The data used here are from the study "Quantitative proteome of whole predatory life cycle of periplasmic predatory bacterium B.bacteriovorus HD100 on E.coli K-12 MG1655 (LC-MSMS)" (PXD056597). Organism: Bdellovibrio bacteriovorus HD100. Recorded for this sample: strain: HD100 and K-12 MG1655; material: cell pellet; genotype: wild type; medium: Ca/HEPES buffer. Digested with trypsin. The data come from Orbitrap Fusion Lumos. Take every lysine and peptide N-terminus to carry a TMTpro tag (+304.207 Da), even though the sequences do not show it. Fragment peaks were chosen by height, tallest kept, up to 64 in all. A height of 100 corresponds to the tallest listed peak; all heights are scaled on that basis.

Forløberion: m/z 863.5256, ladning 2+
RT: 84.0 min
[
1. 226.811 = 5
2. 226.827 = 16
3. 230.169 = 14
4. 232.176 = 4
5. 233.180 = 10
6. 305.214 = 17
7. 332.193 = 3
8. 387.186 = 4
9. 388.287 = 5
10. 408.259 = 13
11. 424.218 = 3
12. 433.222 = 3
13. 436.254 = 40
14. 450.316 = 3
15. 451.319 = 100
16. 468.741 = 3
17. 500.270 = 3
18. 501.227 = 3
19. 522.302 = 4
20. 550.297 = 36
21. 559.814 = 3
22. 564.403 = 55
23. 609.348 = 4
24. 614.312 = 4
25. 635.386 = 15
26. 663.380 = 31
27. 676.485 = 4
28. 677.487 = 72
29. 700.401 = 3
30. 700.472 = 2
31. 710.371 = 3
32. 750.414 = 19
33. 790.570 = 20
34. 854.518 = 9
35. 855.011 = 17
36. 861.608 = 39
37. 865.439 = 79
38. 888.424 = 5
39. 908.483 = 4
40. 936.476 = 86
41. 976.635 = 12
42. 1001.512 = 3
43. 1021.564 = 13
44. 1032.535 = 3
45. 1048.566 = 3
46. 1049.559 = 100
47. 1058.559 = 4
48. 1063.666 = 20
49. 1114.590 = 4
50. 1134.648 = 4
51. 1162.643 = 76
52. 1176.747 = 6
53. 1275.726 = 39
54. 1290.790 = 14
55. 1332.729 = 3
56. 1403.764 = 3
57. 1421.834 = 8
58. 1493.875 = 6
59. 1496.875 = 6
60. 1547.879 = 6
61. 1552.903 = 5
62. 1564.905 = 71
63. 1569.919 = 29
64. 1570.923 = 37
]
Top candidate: MNLSDAILIK, probability 99%
Formula: C65[13C]14H138N14[15N]4O21S | Calculated monoisotopic mass: 1725.0356 Da | Precursor mass error: +0.6 ppm | Bonds covered: 9 of 9 | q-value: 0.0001 | Source protein: Probable nicotinate-nucleotide pyrophosphorylase [carboxylating] (nadC, Q6MJL3) | Protein positions: 152-161 | Taxon: Bdellovibrio bacteriovorus | Neutral mass: 1725.037 Da | Order not fixed by the main ion series: none
Fragment matches: 305.214 -> whole tag | 387.186 -> int LSDA | 408.259 -> a1 | 436.254 -> b1 | 451.319 -> y1 | 522.302 -> a2 | 550.297 -> b2 | 564.403 -> y2 | 635.386 -> a3 | 663.380 -> b3 | 677.487 -> y3 | 750.414 -> b4 | 790.570 -> y4 | 854.518 -> parent-18^2 | 855.011 -> parent-17^2 | 861.608 -> y5 | 865.439 -> b5 | 908.483 -> a6 | 936.476 -> b6 | 976.635 -> y6 | 1021.564 -> a7 | 1032.535 -> b7-17 | 1049.559 -> b7 | 1063.666 -> y7 | 1134.648 -> a8 | 1162.643 -> b8 | 1176.747 -> y8 | 1275.726 -> b9 | 1290.790 -> y9